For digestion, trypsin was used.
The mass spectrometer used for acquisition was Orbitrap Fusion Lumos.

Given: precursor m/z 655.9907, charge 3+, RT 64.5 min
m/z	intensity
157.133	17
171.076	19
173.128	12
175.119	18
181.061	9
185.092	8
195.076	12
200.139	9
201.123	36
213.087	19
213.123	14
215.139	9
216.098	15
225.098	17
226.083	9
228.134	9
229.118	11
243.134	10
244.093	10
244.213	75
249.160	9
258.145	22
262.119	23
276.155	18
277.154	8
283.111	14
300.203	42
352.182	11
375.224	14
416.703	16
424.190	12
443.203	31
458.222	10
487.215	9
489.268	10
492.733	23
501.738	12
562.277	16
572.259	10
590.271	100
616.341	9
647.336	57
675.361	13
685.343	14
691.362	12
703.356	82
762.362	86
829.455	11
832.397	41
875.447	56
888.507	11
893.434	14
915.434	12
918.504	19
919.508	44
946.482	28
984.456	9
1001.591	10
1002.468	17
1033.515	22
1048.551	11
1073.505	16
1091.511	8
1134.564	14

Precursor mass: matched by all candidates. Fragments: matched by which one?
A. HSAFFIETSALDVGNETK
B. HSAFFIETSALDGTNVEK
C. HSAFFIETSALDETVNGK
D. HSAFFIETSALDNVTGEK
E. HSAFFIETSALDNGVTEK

B, namely HSAFFIETSALDGTNVEK.

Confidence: secure
Fragment ions: 201.123 is int LD-CO, 215.139 is int IE-CO, 216.098 is int TN, 225.098 is b2, 229.118 is int LD, 243.134 is int IE, 258.145 is y2-H2O, 276.155 is y2, 352.182 is b6^2, 375.224 is y3, 416.703 is b7^2, 443.203 is b4, 458.222 is b8-H2O^2, 489.268 is y4, 501.738 is b9-H2O^2, 562.277 is a5, 572.259 is b5-H2O, 590.271 is b5, 647.336 is y6, 675.361 is a6, 685.343 is b6-H2O, 703.356 is b6, 762.362 is y7, 832.397 is b7, 875.447 is y8, 915.434 is b8-H2O, 946.482 is y9, 1002.468 is b9-H2O, 1033.515 is y10, 1073.505 is b10-H2O, 1091.511 is b10, 1134.564 is y11